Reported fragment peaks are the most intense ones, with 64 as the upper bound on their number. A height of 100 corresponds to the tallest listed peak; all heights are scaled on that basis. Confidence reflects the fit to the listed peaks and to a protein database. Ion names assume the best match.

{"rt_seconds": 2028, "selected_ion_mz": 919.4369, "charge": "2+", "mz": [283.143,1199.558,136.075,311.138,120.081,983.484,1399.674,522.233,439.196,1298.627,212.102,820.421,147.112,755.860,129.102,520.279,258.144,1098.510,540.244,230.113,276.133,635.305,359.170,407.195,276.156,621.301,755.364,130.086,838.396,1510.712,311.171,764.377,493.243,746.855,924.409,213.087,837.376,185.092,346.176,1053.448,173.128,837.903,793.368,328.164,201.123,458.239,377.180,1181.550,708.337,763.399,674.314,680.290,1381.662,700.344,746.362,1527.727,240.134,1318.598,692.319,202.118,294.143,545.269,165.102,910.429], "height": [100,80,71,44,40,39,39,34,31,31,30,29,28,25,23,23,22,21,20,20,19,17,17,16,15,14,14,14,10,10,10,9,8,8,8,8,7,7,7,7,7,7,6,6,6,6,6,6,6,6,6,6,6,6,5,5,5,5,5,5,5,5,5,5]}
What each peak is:
* 147.112 = y1 +K
* 276.156 = y2 +E
* 407.195 = y3 +M
* 520.279 = y4 +L
* 635.305 = y5 +D
* 763.399 = y6 +K
* 820.421 = y7 +G
* 983.484 = y8 +Y
* 1098.510 = y9 +D
* 1199.558 = y10 +T
* 1298.627 = y11 +V
* 1399.674 = y12 +T
* 700.344 = y12²⁺
* 1527.727 = y13 +Q
* 764.377 = y13²⁺
* 837.903 = y14²⁺ +F
* 311.138 = b2 +YF
* 439.196 = b3 +Q
* 540.244 = b4 +T
* 1318.598 = b11
* 129.102 = y1-H2O
* 130.086 = y1-NH3
* 258.144 = y2-H2O
* 1181.550 = y10-H2O
* 1381.662 = y12-H2O
* 1510.712 = y13-NH3
* 755.364 = y13-H2O²⁺
* 755.860 = y13-NH3²⁺
* 522.233 = b4-H2O
* 621.301 = b5-H2O
* 837.376 = b7-H2O
* 283.143 = a2
* 910.429 = precursor-H2O²⁺
* 173.128 = TV-CO internal
* 201.123 = TV internal
* 202.118 = QT-CO internal
* 212.102 = QT-H2O internal
* 230.113 = QT internal
* 276.133 = FQ internal
* 359.170 = FQT-H2O internal
* 377.180 = FQT internal
* 120.081 = imm(F)
* 136.075 = imm(Y)
Likeliest peptide: YFQTVTDYGKDLMEK
Est. probability: 99%
Lower-ranked matches: none found
Modified residues: none
Chemical formula: C83H124N18O27S
Monoisotopic mass: 1836.8604 Da
Precursor error: -0.6 ppm
Intensity explained: 88%
Bonds covered: 14 of 14
Source protein: Apolipoprotein A-II (APOA2, P02652)
Protein positions: 37-51
Taxon: Homo sapiens
Residues whose order the peaks leave open: none

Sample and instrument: The sample under study is from Homo sapiens. Sample conditions: material: urine; clinical group: healthy; extract: protein fraction (ultrafiltration retentate, digested); fraction: fraction 6; method: LC-MS/MS, Q Exactive. The technique used to fragment the peptides was HCD.